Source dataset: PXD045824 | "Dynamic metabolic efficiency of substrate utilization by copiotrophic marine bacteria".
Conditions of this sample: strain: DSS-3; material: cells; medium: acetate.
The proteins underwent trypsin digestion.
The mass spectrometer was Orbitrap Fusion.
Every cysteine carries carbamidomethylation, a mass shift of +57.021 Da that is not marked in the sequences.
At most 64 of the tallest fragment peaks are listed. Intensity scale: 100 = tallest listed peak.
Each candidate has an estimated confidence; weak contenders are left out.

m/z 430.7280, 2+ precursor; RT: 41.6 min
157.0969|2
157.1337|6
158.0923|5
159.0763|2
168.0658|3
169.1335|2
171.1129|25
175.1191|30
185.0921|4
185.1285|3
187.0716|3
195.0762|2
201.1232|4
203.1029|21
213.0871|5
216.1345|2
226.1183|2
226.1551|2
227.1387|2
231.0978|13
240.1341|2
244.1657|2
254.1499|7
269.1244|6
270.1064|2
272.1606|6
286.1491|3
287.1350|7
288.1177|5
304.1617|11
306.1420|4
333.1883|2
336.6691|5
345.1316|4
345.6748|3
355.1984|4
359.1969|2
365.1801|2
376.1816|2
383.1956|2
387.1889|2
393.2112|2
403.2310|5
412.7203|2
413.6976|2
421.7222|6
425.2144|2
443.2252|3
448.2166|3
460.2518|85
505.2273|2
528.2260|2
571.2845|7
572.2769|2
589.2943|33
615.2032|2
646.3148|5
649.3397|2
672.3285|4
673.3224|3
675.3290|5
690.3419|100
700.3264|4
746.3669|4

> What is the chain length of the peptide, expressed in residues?
8 residues.

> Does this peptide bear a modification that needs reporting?
The answer is no.

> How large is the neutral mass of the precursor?
859.441 Da, calculated as (m/z − 1.00728) × 2.

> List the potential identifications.
GITEGVER
Certainty: near certain

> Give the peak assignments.
internal GV: 157.0969
y1-NH3: 158.0923
internal EG-CO: 159.0763
b2: 171.1129
y1: 175.1191
internal EG: 187.0716
internal TE-CO: 203.1029
internal TE-H2O: 213.0871
internal TE: 231.0978
a3: 244.1657
b3-H2O: 254.1499
internal TEG-H2O: 270.1064
b3: 272.1606
y2-H2O: 286.1491
y2-NH3: 287.1350
internal TEG: 288.1177
y2: 304.1617
y6-H2O^2+: 336.6691
y6^2+: 345.6748
b4-H2O: 383.1956
internal TEGV: 387.1889
y7-H2O^2+: 393.2112
y3: 403.2310
parent-H2O^2+: 421.7222
y4-NH3: 443.2252
y4: 460.2518
y5-H2O: 571.2845
y5: 589.2943
y6-H2O: 672.3285
y6-NH3: 673.3224
y6: 690.3419

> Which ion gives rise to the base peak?
It is y6 at m/z 690.3419: the last 6 residues (TEGVER), charge 1+.

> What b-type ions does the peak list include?
b2 and b3.